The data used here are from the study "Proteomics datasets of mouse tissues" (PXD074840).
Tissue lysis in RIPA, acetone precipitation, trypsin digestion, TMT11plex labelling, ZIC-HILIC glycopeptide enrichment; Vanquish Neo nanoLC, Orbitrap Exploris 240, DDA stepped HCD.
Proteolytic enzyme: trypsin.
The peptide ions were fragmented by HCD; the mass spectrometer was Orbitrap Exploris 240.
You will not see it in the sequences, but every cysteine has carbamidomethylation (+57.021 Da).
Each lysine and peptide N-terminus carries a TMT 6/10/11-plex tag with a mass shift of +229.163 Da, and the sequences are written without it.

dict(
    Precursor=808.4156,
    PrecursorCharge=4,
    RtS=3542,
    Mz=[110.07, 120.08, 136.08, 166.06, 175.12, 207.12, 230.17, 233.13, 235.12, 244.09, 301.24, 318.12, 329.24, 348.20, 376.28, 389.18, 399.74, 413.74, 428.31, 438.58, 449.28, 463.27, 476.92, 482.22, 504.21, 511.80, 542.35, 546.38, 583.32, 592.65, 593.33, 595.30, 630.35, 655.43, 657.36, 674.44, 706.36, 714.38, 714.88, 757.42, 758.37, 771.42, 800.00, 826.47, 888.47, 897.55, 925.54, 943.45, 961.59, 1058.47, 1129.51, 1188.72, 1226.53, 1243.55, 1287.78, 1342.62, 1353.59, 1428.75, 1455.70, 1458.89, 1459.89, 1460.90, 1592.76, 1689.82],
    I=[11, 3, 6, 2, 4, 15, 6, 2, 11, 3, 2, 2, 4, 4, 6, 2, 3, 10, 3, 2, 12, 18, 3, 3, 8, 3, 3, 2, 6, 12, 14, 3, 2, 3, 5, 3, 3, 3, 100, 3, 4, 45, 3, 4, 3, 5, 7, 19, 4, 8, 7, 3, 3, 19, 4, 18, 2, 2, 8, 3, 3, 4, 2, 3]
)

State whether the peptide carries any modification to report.
No, nothing to report.

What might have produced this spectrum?
RTPQNVPYQDLPHLVNADGQYLFCR [99%]

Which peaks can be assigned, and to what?
110.07 imm(H), 120.08 imm(F), 136.08 imm(Y), 175.12 y1, 207.12 internal PH-CO, 230.17 intact tag, 235.12 internal PH, 244.09 internal QD, 318.12 y2-NH3, 348.20 b4-NH3 2+, 389.18 internal PYQ, 413.74 b5 2+, 463.27 b6 2+, 482.22 y3, 504.21 internal PYQD, 511.80 b7 2+, 592.65 b13 3+, 593.33 b8 2+, 595.30 y4, 630.35 b14 3+, 657.36 b9 2+, 706.36 b10-NH3 2+, 714.88 b10 2+, 758.37 y5, 771.42 b11 2+, 826.47 b5, 888.47 b13 2+, 897.55 a6, 925.54 b6, 943.45 y7, 1058.47 y8, 1129.51 y9, 1226.53 y10-NH3, 1243.55 y10, 1342.62 y11, 1428.75 b10, 1455.70 y12, 1592.76 y13, 1689.82 y14